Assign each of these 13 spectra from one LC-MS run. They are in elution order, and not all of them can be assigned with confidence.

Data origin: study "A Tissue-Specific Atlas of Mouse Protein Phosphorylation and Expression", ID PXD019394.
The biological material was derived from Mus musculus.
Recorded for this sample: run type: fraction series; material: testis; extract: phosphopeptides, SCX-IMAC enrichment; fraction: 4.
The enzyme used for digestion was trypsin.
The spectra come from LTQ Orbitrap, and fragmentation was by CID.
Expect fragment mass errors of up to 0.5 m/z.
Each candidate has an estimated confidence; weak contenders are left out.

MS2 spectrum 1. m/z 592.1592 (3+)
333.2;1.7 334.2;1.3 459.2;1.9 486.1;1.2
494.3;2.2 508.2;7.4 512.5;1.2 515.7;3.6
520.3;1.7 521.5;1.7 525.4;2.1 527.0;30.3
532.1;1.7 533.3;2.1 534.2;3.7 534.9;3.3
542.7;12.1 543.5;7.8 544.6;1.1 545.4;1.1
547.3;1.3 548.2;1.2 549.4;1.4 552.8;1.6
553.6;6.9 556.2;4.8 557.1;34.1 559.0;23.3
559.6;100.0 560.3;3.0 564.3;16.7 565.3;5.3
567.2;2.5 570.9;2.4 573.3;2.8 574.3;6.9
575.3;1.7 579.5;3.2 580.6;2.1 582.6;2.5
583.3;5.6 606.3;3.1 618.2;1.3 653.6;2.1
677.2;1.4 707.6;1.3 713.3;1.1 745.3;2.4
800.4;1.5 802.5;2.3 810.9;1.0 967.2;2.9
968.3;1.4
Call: unknown

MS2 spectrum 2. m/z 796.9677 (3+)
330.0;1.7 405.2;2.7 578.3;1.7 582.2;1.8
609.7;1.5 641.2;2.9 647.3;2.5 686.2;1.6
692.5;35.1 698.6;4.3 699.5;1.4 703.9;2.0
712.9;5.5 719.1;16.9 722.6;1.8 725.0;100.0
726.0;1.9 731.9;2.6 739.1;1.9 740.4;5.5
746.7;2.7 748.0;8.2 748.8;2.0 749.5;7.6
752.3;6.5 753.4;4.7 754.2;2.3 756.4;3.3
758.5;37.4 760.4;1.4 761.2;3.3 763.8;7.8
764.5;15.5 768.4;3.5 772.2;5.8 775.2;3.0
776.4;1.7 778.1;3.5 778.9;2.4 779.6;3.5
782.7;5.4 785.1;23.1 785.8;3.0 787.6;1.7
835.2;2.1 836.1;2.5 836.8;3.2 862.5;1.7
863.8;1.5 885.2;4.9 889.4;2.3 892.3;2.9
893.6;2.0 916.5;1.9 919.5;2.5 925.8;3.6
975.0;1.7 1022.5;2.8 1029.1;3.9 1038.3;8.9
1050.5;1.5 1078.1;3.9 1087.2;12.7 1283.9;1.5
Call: DTPPQGEES[+79.9663]HS[+79.9663]GDGSTLETER 0.75; DT[+79.9663]PPQGEESHS[+79.9663]GDGSTLETER 0.05; DT[+79.9663]PPQGEES[+79.9663]HSGDGSTLETER 0.05
The fragments leave the site open.
Identified fragments (first sequence):
ion	m/z
y(19)^3	725.0
y(20)^3	758.5
y(18)^3 or y(19)-H3PO4^3	692.5
y(19)-H2O^3 or y(13)-H3PO4^2	719.1
parent-H3PO4^3	764.5
y(19)^2	1087.2
y(18)^2	1038.3
b(13)^2	749.5
b(15)-H3PO4^2	772.2
y(16)^2	925.8
y(13)^2	768.4
y(8)	892.3
y(3)	405.2
y(5)	647.3

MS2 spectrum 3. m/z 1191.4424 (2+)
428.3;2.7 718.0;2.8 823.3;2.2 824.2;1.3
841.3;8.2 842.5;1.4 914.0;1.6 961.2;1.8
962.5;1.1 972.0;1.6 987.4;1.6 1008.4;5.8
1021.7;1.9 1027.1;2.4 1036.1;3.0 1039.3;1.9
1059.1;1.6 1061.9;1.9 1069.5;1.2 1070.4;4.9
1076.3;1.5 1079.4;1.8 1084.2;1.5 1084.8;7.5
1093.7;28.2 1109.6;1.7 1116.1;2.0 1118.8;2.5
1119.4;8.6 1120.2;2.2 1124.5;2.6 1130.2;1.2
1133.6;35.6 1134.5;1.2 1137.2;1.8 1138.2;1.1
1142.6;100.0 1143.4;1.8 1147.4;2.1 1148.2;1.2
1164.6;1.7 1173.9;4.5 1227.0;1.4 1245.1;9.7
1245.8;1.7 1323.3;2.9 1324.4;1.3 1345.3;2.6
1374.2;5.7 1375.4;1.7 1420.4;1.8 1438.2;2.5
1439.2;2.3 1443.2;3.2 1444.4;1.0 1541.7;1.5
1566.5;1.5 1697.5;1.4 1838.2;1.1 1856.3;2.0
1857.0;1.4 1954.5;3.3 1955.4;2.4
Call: SGS[+79.9663]EDEMKDADES[+79.9663]PGSGDAPLK 0.80; S[+79.9663]GSEDEMKDADES[+79.9663]PGSGDAPLK 0.15
The fragments leave the site open.
Identified fragments (first sequence):
ion	m/z
parent-H3PO4^2	1142.6
b(11)	1245.1
y(20)^2 or y(11)-H2O	1119.4
y(9)	841.3
y(10)	1008.4
b(12)	1374.2
y(20)-H3PO4^2	1070.4
b(18)	1954.5
b(13)-H3PO4	1443.2
y(19)^2	1036.1
y(13)	1323.3
b(7)-H3PO4	718.0
y(4)	428.3
y(14)	1438.2
b(18) M+1	1955.4
y(14) M+1	1439.2
y(9)-H2O	823.3
b(11)-H3PO4	1147.4
y(11)-H3PO4	1039.3
b(9)-H3PO4	961.2
b(12) M+1	1375.4
y(9) M+1	842.5
y(13) M+1	1324.4
b(13)-H3PO4 M+1	1444.4

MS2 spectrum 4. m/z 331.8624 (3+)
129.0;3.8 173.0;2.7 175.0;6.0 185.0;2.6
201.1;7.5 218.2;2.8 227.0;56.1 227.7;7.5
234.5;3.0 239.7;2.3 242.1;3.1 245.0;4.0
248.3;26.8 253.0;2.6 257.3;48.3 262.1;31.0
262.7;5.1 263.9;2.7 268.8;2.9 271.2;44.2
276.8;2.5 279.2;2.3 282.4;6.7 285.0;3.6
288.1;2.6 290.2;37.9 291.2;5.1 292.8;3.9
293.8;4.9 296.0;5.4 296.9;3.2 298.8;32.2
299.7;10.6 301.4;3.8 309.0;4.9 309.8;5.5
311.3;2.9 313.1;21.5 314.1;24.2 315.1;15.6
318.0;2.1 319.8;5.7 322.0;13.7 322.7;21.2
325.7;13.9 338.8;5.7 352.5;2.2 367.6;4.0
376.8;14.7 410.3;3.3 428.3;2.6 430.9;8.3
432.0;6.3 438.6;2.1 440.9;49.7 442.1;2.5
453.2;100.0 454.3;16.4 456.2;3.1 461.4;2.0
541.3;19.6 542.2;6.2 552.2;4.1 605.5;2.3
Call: IKISVYDR 0.95
Matched intensity: 46%
Identified fragments:
ion	m/z
y(3)	453.2
y(3)^2	227.0
y(7)^2	440.9
b(5)^2	271.2
y(2)	290.2
b(5)	541.3
y(3) M+1	454.3
y(6)^2	376.8
b(5) M+1	542.2
y(1)	175.0
y(4)	552.2
b(2)	242.1

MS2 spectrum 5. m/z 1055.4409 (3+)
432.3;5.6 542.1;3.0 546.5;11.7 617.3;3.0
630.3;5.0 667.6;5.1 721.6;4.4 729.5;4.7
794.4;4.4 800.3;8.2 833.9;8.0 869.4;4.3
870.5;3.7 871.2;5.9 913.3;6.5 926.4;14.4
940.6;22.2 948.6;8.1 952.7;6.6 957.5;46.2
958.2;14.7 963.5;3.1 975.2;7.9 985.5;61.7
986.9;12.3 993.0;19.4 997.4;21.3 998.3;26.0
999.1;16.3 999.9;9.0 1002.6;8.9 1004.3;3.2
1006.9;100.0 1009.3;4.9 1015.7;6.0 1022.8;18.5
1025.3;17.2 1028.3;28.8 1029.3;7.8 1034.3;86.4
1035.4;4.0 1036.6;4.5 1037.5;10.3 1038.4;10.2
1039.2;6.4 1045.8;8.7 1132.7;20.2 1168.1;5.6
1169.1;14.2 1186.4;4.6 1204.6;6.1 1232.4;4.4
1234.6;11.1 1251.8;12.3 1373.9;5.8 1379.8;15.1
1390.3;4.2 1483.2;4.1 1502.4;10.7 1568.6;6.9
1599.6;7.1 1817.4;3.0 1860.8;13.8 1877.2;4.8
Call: no confident match

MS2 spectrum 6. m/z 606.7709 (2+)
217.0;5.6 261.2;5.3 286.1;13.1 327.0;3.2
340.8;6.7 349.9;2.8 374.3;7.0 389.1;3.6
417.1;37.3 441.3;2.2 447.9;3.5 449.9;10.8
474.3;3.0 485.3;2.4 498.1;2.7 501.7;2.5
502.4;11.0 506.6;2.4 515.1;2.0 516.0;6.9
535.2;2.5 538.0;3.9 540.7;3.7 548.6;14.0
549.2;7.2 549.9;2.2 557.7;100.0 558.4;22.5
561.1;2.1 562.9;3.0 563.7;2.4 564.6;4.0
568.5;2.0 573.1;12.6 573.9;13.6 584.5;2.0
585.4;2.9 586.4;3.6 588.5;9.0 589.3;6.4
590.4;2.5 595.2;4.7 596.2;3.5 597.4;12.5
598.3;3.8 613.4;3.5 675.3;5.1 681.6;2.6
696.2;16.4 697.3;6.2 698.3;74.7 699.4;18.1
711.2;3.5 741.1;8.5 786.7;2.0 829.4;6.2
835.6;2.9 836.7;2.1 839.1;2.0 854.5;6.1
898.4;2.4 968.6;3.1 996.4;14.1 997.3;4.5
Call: SES[+79.9663]MPVQLNK 0.95
Matched intensity: 57%
Identified fragments:
ion	m/z
parent-H3PO4^2	557.7
y(6)	698.3
b(4)-H3PO4	417.1
y(6) M+1	699.4
y(8)	996.4
b(3)-H3PO4	286.1
y(4)	502.4
y(8)-H3PO4^2	449.9
y(3)	374.3
y(7)	829.4
b(8)-H3PO4	854.5
b(2)	217.0
y(2)	261.2
y(8) M+1	997.3
b(6)	711.2
y(8)-H3PO4	898.4
b(4)	515.1

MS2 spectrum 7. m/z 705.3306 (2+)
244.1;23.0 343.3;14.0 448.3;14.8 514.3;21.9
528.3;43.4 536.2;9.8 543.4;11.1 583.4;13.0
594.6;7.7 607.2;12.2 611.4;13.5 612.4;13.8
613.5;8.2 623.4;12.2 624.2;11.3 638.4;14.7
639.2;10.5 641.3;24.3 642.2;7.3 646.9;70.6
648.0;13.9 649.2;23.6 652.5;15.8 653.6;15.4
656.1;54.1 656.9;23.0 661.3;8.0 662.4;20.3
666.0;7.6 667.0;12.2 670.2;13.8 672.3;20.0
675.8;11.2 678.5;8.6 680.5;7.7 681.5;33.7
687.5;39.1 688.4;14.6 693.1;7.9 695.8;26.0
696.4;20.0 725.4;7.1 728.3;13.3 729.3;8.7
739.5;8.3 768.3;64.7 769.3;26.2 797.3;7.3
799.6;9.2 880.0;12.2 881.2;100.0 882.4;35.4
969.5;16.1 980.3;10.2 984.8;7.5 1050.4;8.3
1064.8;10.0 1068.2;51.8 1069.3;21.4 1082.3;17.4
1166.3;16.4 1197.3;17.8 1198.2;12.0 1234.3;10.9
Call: LVDSDGS[+79.9663]LAEVPK 0.65; LVDS[+79.9663]DGSLAEVPK 0.25
The fragments leave the site open.
Identified fragments (first sequence):
ion	m/z
y(2)	244.1
parent-H2O^2	696.4
y(11)	1197.3
y(10)	1082.3
b(11)	1166.3
y(11) M+1	1198.2
y(7)-H3PO4	725.4

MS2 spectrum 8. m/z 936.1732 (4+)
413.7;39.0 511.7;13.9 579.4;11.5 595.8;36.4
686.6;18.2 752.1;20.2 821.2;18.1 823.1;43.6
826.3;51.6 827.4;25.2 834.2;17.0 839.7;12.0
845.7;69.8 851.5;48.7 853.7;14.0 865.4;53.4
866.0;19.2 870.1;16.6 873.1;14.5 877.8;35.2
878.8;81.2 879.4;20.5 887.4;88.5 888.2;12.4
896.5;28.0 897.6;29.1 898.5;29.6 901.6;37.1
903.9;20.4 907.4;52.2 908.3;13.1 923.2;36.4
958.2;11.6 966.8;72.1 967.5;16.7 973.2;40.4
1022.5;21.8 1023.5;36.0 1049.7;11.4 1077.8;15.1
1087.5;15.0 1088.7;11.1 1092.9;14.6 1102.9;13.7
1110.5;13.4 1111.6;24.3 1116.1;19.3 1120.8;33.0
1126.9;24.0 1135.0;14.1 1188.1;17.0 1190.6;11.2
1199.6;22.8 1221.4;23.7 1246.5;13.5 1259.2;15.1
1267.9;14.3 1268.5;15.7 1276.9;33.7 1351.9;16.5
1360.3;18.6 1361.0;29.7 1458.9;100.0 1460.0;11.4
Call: unassigned

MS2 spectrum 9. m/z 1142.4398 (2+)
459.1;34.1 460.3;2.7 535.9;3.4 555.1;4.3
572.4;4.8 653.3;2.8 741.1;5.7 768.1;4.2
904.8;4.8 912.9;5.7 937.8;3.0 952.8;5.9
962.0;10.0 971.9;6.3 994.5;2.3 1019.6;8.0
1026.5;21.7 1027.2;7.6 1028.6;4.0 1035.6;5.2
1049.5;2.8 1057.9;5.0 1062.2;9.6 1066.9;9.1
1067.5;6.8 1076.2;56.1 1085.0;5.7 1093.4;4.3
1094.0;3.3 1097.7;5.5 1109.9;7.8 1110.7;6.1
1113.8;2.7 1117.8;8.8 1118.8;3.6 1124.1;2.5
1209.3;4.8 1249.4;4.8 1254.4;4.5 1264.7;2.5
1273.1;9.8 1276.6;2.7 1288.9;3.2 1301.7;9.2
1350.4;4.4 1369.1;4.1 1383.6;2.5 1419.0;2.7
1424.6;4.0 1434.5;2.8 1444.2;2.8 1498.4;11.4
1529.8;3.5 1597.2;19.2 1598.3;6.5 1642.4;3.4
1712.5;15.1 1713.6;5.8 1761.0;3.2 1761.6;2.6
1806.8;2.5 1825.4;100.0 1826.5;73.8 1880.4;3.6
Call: not identified

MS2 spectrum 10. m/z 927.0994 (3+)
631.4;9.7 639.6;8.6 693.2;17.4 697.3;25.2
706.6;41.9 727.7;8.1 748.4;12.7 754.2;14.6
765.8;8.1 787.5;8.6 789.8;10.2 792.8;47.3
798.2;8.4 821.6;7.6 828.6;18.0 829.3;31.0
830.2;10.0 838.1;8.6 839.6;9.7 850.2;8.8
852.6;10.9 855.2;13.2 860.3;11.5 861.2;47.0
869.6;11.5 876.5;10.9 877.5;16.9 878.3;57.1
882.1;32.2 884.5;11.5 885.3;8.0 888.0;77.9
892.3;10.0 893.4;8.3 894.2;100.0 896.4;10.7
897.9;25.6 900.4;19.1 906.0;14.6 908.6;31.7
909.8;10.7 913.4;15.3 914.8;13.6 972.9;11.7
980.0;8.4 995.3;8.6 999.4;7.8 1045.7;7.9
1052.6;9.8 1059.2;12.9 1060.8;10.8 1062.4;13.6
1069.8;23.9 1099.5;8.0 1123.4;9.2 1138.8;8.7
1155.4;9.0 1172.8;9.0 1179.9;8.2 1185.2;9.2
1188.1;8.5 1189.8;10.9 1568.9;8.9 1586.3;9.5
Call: unassigned

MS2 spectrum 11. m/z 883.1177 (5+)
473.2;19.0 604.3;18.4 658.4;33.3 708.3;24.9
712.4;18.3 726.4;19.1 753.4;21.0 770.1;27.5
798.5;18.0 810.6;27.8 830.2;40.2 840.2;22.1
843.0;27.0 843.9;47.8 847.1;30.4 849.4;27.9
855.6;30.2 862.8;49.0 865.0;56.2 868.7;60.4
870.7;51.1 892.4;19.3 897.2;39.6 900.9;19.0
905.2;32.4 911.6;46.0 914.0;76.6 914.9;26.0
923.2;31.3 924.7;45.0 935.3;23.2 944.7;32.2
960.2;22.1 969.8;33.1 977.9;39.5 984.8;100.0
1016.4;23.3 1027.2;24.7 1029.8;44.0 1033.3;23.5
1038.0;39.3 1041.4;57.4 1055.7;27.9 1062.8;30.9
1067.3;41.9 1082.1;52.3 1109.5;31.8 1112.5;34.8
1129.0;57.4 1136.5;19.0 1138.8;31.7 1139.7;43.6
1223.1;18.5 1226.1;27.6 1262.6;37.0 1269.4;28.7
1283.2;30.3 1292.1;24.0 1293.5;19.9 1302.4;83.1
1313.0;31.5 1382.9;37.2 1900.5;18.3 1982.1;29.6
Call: no confident match

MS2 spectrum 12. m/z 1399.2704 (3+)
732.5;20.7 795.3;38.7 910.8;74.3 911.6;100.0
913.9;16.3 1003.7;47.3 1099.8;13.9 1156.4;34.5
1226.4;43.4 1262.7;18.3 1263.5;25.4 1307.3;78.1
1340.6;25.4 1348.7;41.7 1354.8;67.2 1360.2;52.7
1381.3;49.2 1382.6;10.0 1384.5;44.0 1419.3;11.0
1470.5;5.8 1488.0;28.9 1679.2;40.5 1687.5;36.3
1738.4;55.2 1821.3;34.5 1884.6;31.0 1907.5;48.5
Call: no peptide assigned

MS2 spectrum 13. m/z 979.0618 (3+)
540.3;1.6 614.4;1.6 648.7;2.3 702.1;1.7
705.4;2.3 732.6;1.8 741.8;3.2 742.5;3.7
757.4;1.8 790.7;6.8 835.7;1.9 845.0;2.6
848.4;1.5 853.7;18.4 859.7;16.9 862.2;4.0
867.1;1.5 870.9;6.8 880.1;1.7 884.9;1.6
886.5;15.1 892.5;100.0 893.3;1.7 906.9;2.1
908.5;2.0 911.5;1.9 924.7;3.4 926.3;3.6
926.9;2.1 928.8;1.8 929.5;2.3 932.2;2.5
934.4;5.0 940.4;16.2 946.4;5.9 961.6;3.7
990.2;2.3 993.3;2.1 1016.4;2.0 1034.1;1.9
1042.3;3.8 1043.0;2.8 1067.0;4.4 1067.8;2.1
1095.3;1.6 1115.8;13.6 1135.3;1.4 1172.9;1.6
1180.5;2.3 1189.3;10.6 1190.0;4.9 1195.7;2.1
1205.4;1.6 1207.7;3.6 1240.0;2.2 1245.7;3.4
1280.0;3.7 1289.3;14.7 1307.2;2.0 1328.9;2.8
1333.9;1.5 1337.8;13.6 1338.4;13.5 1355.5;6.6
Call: FLPSLFFSQQC[+57.0215]PGTS[+79.9663]DDS[+79.9663]ADERDR 0.65; FLPSLFFSQQC[+57.0215]PGT[+79.9663]S[+79.9663]DDSADERDR 0.25; FLPSLFFSQQC[+57.0215]PGT[+79.9663]SDDS[+79.9663]ADERDR 0.05
The fragments leave the site open.
Identified fragments (first sequence):
ion	m/z
y(22)^3	892.5
y(22)-H3PO4^2 or y(21)^2	1289.3
y(18)^2	1115.8
b(11)-H2O or y(22)^2	1337.8
y(19)^2	1189.3
y(14)^2	870.9
y(13)^2	790.7
b(11)	1355.5
y(18)-H3PO4^2	1067.0
y(17)^2	1042.3
y(13)-H3PO4^2	741.8
b(6)	705.4
y(17)-H3PO4^2	993.3
b(10)	1195.7